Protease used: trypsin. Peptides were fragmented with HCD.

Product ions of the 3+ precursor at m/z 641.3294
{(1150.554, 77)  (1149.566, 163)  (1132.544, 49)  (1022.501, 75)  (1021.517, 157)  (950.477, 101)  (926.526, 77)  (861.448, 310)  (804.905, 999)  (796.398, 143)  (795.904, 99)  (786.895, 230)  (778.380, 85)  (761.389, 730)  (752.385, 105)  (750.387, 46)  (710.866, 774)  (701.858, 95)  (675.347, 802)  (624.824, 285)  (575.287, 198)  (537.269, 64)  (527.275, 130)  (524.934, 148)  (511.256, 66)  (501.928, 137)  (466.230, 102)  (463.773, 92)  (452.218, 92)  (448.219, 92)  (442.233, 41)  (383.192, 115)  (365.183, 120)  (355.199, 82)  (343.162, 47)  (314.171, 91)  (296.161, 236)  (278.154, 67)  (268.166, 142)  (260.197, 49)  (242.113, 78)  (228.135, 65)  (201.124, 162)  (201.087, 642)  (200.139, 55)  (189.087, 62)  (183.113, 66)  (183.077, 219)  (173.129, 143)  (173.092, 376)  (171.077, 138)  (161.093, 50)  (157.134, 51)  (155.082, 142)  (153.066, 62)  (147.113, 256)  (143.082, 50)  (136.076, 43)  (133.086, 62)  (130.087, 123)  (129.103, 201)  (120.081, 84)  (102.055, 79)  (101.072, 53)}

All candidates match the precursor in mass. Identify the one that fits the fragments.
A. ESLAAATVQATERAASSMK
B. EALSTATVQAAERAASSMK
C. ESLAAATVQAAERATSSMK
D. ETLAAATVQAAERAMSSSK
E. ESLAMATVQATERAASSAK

B

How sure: 0.99
Fragment matches: Q immonium at 101.07, a1 at 102.06, y1-18 at 129.10, y1-17 at 130.09, int(AA) at 143.08, y1 at 147.11, int(ST-28) at 161.09, int(ST-18) at 171.08, a2 at 173.09, int(LS-28) at 173.13, b2-18 at 183.08, int(LS-18) at 183.11, int(ST) at 189.09, int(VQ-28) at 200.14, b2 at 201.09, int(LS) at 201.12, int(VQ) at 228.14, y2 at 278.15, b3-18 at 296.16, b3 at 314.17, y3 at 365.18, b4-18 at 383.19, y4 at 452.22, y10^2 at 511.26, y11^2 at 575.29, y12^2 at 624.82, y13^2 at 675.35, y14-18^2 at 701.86, y14^2 at 710.87, y7 at 750.39, y15-18^2 at 752.39, y15^2 at 761.39, y16-18^2 at 795.90, y16-17^2 at 796.40, y16^2 at 804.91, y17^2 at 861.45, y9 at 950.48, y10 at 1021.52, y11-17 at 1132.54, y11 at 1149.57